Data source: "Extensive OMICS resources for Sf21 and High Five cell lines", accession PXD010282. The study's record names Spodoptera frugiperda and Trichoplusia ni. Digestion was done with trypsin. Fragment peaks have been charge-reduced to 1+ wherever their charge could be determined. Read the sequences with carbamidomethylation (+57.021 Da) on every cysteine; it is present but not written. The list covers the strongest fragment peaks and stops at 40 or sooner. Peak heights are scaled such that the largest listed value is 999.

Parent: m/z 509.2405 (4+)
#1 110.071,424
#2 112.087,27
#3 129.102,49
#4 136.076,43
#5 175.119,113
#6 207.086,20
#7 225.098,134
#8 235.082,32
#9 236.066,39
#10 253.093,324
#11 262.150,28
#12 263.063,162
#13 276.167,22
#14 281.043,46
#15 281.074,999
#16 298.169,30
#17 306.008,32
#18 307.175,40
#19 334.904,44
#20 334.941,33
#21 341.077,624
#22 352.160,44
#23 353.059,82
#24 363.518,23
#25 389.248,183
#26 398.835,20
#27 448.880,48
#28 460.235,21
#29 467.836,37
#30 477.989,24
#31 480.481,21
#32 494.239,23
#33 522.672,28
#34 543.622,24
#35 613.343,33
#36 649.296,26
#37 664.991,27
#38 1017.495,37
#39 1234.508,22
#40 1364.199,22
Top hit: DHVGQNTQHSTTDSHITR 90%
PTMs: none
Chemical formula: C81H128N30O32
Calculated monoisotopic mass: 2032.9311 Da
Mass error: +0.9 ppm
Share of listed intensity explained: 37%
Bonds covered: 8 of 17
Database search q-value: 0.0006
Measured neutral mass: 2032.933 Da
Stretches of unproven order: G4-H9, S10-D13, S14-H15
Assignments:
- 110.071: imm H
- 112.087: imm R-17
- 175.119: y1
- 225.098: a2
- 235.082: b2-18
- 253.093: b2
- 276.167: y2
- 298.169: y5-18^2
- 307.175: y5^2
- 352.160: b3
- 389.248: y3
- 480.481: y17^4
- 613.343: y5
- 1017.495: y9